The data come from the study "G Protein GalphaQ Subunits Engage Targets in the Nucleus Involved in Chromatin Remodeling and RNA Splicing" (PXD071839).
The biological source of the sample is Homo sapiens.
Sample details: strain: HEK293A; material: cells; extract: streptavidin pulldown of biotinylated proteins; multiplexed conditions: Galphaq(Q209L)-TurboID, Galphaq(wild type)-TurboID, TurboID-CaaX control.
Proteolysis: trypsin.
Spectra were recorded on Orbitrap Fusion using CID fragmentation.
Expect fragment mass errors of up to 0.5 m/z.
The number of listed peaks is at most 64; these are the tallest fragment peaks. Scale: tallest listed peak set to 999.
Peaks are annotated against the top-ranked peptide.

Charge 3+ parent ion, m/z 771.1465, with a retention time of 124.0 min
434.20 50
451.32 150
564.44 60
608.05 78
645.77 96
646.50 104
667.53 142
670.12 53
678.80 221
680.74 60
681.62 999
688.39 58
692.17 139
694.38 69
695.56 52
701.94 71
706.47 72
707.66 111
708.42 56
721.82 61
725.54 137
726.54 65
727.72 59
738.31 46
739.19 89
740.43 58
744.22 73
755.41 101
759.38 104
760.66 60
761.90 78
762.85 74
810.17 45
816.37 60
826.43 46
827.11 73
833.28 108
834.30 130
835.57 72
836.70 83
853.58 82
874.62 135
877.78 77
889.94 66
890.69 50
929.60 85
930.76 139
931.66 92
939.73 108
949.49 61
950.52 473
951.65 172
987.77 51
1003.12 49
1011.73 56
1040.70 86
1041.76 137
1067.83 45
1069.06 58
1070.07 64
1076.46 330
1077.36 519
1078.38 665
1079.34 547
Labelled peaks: 451.32 (y1 +K[TMTpro]), 564.44 (y2 +I), 853.58 (y4 +C[Carbamidomethyl]E), 950.52 (y5 +P), 692.17 (y6++ +K[TMTpro]), 939.73 (y11++), 434.20 (b1 +[TMTpro]-E), 646.50 (b3 +VL), 759.38 (b4 +L), 816.37 (b5 +G), 929.60 (b6 +L), 681.62 (b7++ +K[TMTpro]), 810.17 (b9++ +PC[Carbamidomethyl]), 874.62 (b10++ +E), 930.76 (y11-H2O++ or b11++), 951.65 (y5 isotope)
Leading candidate: [TMTpro]-EVLLGLK[TMTpro]PC[Carbamidomethyl]EIK[TMTpro], 99%
Mods: a TMTpro tag on the N-terminus, a TMTpro tag on K7, carbamidomethylation on C9 and a TMTpro tag on K12 | Molecular formula: C87[13C]21H186N18[15N]6O27S | Intensity explained: 35% | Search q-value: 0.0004 | Protein: Rho guanine nucleotide exchange factor 12 (ARHGEF12, Q9NZN5) | Taxon: Homo sapiens | Neutral mass: 2310.418 Da